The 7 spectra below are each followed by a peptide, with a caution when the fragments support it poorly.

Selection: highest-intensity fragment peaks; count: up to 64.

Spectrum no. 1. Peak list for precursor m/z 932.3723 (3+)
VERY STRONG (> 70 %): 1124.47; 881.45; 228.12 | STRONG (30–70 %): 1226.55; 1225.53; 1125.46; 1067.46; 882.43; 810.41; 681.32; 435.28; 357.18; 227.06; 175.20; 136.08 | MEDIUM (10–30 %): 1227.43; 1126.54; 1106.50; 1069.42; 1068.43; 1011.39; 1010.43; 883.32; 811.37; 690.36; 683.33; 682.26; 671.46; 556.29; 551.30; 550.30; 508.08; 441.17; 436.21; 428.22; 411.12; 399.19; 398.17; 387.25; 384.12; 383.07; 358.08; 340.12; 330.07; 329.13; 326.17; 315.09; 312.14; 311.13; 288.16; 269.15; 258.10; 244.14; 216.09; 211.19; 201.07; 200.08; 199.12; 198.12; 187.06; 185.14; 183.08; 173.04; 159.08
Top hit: VQEAQDSDS[+79.9663]DTEGGATGGEAEMDFLR (prob. 40%) / VQEAQDS[+79.9663]DSDTEGGATGGEAEMDFLR (prob. 30%) / VQEAQDSDSDT[+79.9663]EGGATGGEAEMDFLR (prob. 30%)
Same sequence; the site is what is uncertain.
Fragment assignments (best match):
1124.47,y10
881.45,y7
228.12,b2
435.28,y3
1125.46,y10 isotope
1067.46,y9
681.32,y5
1225.53,y11
810.41,y6
357.18,b3
175.20,y1
882.43,y7 isotope
1226.55,y11 isotope
1068.43,y9 isotope
811.37,y6 isotope
428.22,b4
436.21,y3 isotope
682.26,y5 isotope
550.30,y4
329.13,a3
288.16,y2
1010.43,y8
1011.39,y8 isotope
358.08,b3 isotope
556.29,b5
441.17,y7^2+
340.12,b3-NH3
1106.50,y10-H2O

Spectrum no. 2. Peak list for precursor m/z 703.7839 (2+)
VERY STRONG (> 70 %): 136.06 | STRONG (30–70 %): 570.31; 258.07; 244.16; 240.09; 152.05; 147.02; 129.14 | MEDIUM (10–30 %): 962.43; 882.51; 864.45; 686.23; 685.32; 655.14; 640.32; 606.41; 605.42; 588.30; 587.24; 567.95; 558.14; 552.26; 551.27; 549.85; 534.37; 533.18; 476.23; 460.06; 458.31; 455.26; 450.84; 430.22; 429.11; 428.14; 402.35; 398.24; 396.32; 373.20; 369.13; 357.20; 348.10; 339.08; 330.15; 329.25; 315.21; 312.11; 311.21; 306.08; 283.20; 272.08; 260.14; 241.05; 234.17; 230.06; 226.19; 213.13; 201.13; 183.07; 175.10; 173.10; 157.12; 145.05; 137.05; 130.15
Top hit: GVTASSS[+79.9663]S[+79.9663]PASAPK (prob. 25%) / GVTASS[+79.9663]SS[+79.9663]PASAPK (prob. 25%) / GVTAS[+79.9663]SSS[+79.9663]PASAPK (prob. 20%) / GVT[+79.9663]ASSSS[+79.9663]PASAPK (prob. 10%) / something else (prob. 20%)
Same sequence; the site is what is uncertain.
Fragment assignments (best match):
129.14,a2
244.16,y2
258.07,b3
240.09,b3-H2O
570.31,y6
147.02,y1
157.12,b2
311.21,b4-H2O
315.21,y3
226.19,y2-H2O
402.35,y4
329.25,b4
369.13,y7^2+
398.24,b5-H2O
230.06,a3
455.26,y5-H2O

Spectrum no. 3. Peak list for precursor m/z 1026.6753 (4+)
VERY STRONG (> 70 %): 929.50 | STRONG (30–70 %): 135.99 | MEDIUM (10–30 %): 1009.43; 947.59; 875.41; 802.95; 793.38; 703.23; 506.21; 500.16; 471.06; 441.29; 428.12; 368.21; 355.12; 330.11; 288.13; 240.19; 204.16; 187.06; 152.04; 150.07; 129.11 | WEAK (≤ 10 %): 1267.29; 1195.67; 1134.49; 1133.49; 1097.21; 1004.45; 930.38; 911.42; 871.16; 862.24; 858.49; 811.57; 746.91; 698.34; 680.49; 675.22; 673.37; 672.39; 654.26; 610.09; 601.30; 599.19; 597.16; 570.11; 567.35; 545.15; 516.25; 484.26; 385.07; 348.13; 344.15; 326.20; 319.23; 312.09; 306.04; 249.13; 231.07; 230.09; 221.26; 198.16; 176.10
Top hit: not identified

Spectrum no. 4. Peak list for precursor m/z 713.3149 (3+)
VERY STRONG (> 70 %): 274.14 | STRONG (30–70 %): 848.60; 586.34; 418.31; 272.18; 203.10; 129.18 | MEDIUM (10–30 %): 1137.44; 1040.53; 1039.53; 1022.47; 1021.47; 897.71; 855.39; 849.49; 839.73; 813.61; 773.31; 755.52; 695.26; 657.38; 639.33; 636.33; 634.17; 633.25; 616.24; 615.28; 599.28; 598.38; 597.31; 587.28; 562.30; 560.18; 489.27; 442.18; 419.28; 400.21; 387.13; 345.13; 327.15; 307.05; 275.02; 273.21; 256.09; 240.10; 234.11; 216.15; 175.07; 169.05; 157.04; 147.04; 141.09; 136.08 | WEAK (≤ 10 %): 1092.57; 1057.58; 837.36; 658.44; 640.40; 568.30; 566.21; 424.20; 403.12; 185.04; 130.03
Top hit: SDAAPAASDSKPSS[+79.9663]AEPAPSSK (prob. 75%) / SDAAPAASDSKPS[+79.9663]SAEPAPSSK (prob. 20%)
Same sequence; the site is what is uncertain.
Fragment assignments (best match):
274.14,b3
418.31,y4
203.10,b2
586.34,y6
848.60,y18-H3PO4^2+ or y17^2+
129.18,y1-H2O
1039.53,y11-H3PO4
175.07,a2
587.28,y6 isotope
442.18,b5
345.13,b4
400.21,y4-H2O
489.27,y5
419.28,y4 isotope
897.71,y18^2+
234.11,y2
216.15,y2-H2O
256.09,b3-H2O
813.61,y16^2+
855.39,b10-H2O or y9-H3PO4
633.25,y12^2+
147.04,y1
327.15,b4-H2O
1137.44,y11
424.20,b5-H2O
185.04,b2-H2O
568.30,y6-H2O

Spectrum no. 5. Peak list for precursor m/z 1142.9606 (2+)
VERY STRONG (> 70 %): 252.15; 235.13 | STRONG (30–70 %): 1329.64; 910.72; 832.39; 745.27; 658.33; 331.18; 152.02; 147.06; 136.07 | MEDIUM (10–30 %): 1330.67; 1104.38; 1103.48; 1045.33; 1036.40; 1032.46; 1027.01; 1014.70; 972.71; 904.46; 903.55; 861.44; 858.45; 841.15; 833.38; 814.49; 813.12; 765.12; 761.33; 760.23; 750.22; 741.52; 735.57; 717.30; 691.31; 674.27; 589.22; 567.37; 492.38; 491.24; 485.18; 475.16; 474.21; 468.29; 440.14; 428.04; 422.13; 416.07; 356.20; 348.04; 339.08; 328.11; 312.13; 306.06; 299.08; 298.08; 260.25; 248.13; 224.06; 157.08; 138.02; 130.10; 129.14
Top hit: NHPGS[+79.9663]DTS[+79.9663]PEAEASSGGGGVALK (prob. 80%) / NHPGS[+79.9663]DT[+79.9663]SPEAEASSGGGGVALK (prob. 10%) / NHPGSDT[+79.9663]S[+79.9663]PEAEASSGGGGVALK (prob. 5%)
Same sequence; the site is what is uncertain.
Fragment assignments (best match):
252.15,b2
235.13,b2-NH3
1329.64,y15
147.06,y1
331.18,y3
745.27,y9
658.33,y8
832.39,y10
1032.46,y12
260.25,y2
224.06,a2
903.55,y11
1330.67,y15 isotope
1103.48,y13
129.14,y1-H2O
833.38,y10 isotope
691.31,b7-H3PO4
814.49,y10-H2O or b15^2+

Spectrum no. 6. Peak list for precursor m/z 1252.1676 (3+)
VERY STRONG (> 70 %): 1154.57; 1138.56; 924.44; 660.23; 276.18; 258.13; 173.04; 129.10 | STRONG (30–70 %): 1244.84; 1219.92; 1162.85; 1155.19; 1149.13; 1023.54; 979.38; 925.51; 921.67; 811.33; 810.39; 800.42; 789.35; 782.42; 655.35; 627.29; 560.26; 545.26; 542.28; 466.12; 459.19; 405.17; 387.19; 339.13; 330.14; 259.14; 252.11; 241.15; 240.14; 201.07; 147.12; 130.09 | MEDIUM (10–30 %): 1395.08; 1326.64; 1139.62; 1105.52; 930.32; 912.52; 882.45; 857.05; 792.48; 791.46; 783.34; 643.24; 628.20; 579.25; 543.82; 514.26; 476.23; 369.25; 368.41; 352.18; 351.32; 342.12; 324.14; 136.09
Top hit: SLEETLHNVDLS[+79.9663]S[+79.9663]DDELPRDEEALEDS[+79.9663]AEEK (prob. 99%)
Fragment assignments:
924.44,b8
173.04,a2
276.18,y2
129.10,y1-H2O
1138.56,b10
660.23,y6-H3PO4
545.26,y5-H3PO4
201.07,b2
147.12,y1
810.39,b7
542.28,b5-H2O
921.67,y16-H3PO4^2+
330.14,b3
1219.92,precursor-H3PO4^3+
925.51,b8 isotope
1023.54,b9
655.35,b6-H2O
459.19,b4
405.17,y3
560.26,b5
789.35,y7-H3PO4
811.33,b7 isotope
792.48,b7-H2O
1139.62,b10 isotope
857.05,y15-H3PO4^2+
476.23,y4
643.24,y5

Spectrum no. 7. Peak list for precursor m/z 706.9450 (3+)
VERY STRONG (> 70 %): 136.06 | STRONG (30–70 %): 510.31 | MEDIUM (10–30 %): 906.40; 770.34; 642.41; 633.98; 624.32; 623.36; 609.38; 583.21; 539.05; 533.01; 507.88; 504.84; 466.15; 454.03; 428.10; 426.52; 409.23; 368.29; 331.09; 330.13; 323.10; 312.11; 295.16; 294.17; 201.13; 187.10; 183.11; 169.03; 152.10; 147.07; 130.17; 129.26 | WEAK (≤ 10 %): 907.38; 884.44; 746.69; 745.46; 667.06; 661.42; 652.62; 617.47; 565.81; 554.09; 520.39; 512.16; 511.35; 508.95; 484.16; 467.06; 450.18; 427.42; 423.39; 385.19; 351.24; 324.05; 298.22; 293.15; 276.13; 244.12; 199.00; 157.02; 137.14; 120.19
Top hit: EVS[+79.9663]ADVS[+79.9663]EEENFLTDFK (prob. 99%)
Fragment assignments:
510.31,y4
623.36,y5
294.17,y2
201.13,a2
147.07,y1
624.32,y5 isotope
504.84,b9-H3PO4^2+
770.34,y6
583.21,b6-H3PO4
409.23,y3
511.35,y4 isotope
484.16,b5-H3PO4
298.22,b3-H3PO4
884.44,y7
276.13,y2-H2O
120.19,imm(F)

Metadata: Sample origin: Mus musculus. Mass spectrometer used: Orbitrap Fusion Lumos. Fragment tolerance: 0.5 m/z.